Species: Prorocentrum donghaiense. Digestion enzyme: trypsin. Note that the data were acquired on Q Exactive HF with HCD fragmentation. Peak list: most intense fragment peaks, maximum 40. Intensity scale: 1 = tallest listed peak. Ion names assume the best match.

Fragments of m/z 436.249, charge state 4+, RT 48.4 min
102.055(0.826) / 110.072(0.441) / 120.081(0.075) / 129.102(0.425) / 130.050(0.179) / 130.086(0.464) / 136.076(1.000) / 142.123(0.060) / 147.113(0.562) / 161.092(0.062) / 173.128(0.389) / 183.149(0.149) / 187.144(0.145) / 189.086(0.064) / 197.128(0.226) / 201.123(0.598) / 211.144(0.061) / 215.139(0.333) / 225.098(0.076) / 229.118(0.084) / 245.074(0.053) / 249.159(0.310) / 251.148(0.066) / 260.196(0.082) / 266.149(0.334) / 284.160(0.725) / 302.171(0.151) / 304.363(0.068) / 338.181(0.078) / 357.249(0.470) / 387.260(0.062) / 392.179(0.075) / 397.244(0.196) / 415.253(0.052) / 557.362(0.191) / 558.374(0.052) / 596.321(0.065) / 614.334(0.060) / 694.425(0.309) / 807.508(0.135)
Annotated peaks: 102.06 imm E, 110.07 imm H, 129.10 y1-H2O, 130.09 y1-NH3, 136.08 imm Y, 147.11 y1, 161.09 internal TS-CO, 173.13 internal SI-CO, 183.15 internal LP-CO, 187.14 a2, 189.09 internal TS, 197.13 b2-H2O, 201.12 internal SI, 211.14 internal LP, 215.14 b2, 225.10 internal HS, 229.12 internal DI, 245.07 internal ED, 251.15 internal LH, 260.20 y2, 284.16 b3-H2O, 302.17 b3, 338.18 internal LHS, 357.25 y3, 387.26 a4, 392.18 internal DIY, 397.24 b4-H2O, 415.25 b4, 557.36 y5, 694.43 y6, 807.51 y7
Assignment: ITSIEDIYLHSLPIK (very strong)
Theoretical neutral mass: 1740.9662 Da; Explained intensity: 88%; Bonds covered: 9 of 14